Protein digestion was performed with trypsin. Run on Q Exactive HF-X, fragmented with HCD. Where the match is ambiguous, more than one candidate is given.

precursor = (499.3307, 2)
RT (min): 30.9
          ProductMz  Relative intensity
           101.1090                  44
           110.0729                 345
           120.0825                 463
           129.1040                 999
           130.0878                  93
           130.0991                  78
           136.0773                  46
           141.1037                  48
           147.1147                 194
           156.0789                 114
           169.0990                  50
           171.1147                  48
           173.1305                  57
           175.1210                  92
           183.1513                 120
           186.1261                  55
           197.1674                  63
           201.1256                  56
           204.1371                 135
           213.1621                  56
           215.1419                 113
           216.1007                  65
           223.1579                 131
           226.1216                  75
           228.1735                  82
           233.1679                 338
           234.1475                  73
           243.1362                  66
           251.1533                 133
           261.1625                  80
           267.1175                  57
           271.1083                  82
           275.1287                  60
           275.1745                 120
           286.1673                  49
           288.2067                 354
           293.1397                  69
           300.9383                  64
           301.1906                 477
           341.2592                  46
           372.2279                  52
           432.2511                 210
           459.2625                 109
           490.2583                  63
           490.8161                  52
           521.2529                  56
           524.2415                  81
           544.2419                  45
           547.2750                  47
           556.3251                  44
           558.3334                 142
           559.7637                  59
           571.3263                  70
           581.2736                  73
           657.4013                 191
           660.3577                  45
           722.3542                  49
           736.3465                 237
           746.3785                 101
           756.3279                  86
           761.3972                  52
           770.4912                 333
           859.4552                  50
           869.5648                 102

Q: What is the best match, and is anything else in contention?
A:
#1 KVIVVSAPGK: high

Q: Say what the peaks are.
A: {"101.1090": "a1", "129.1040": "y1-18", "130.0878": "y1-17", "147.1147": "y1", "186.1261": "y2-18", "204.1371": "y2", "226.1216": "int APG", "228.1735": "b2", "301.1906": "y3", "341.2592": "b3", "372.2279": "y4", "459.2625": "y5", "490.8161": "p-17(2+)", "558.3334": "y6", "657.4013": "y7", "770.4912": "y8", "869.5648": "y9"}

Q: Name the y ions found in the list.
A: y1, y2, y3, y4, y5, y6, y7, y8 and y9.